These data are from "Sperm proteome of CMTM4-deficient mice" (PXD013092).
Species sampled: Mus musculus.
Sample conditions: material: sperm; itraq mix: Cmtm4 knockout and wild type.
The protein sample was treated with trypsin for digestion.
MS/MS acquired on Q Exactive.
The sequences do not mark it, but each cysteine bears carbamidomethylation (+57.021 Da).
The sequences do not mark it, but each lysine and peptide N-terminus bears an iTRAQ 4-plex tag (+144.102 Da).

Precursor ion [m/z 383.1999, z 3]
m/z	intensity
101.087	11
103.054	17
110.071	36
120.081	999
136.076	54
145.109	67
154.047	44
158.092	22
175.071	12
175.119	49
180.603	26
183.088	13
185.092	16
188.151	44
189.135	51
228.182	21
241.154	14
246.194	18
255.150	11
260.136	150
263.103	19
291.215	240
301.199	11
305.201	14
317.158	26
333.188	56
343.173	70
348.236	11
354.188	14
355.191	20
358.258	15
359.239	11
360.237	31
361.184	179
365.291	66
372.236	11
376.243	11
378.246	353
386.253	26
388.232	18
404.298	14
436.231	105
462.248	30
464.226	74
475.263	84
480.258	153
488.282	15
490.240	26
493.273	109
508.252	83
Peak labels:
120.081  F immonium
145.109  intact tag
260.136  b_1
263.103  internal-FD
291.215  y_1
333.188  a_2
343.173  b_2-H2O
360.237  y_2-H2O
361.184  b_2
378.246  y_2
475.263  y_3-H2O
480.258  a_3
490.240  b_3-H2O
493.273  y_3
508.252  b_3
ID: DTFFDSK
Estimated probability: 99%
Modifications: only the fixed ones | Formula: C47[13C]6H78N10[15N]2O16 | Monoisotopic mass: 1146.5801 Da | Bonds covered: 6 of 6 | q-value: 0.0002 | Source protein: Cilia- and flagella-associated protein 276 (Cfap276, Q9DAD0) | Taxon: Mus musculus | Measured neutral mass: 1146.578 Da